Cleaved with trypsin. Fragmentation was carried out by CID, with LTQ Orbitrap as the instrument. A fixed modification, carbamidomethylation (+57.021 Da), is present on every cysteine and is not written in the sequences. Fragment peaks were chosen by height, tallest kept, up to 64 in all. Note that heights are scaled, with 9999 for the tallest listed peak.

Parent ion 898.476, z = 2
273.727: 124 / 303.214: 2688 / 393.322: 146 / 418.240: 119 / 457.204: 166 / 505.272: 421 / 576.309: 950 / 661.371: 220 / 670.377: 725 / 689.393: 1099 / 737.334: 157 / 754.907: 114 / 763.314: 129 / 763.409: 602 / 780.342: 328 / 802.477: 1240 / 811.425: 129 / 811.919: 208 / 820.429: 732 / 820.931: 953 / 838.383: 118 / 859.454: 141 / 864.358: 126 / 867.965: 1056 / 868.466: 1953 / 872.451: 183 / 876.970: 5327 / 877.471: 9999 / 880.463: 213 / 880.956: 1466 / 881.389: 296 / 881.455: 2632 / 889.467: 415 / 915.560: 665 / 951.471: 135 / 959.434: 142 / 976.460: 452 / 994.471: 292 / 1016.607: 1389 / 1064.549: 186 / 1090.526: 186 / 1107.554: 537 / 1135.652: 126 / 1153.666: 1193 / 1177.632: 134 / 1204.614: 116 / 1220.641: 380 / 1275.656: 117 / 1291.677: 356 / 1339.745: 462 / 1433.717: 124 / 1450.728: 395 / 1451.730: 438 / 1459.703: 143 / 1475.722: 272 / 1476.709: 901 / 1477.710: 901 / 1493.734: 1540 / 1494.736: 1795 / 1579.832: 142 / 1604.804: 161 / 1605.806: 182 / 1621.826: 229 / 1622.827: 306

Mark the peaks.
- y2 +KR, 303.214
- y3 +D, 418.240
- y4 +S, 505.272
- y5 +A, 576.309
- y6 +L, 689.393
- y7 +I, 802.477
- y8 +I, 915.560
- y9 +T, 1016.607
- y10 +H, 1153.666
- y11 +W, 1339.745
- y11^2, 670.377
- y13^2 +GE, 763.409
- y14^2 +N, 820.429
- b4, 457.204
- b6 +WH, 780.342
- b7 +T, 881.389
- b8 +I, 994.471
- b9 +I, 1107.554
- b10 +L, 1220.641
- b11 +A, 1291.677
- b13 +SD, 1493.734
- b14 +K, 1621.826
- b14^2, 811.425
- y10-H2O, 1135.652
- y11-H2O^2, 661.371
- y14-NH3, 1622.827
- y14-NH3^2, 811.919
- b6-NH3, 763.314
- b7-NH3, 864.358
- b8-H2O, 976.460
- b9-NH3, 1090.526
- b13-H2O, 1475.722
- b13-NH3, 1476.709
- b14-NH3, 1604.804
- parent-H2O^2, 889.467
- y14^2 isotope, 820.931
- b13-NH3 isotope, 1477.710
- b13 isotope, 1494.736
- b14-NH3 isotope, 1605.806

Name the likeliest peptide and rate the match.
[Carbamyl]-INGEWHTIILASDKR
Certainty: very likely

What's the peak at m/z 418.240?
The peak at m/z 418.240 belongs to y3, i.e. the last 3 residues (DKR), charge 1+.

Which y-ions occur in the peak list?
y2, y3, y4, y5, y6, y7, y8, y9, y10, y11, y13 and y14.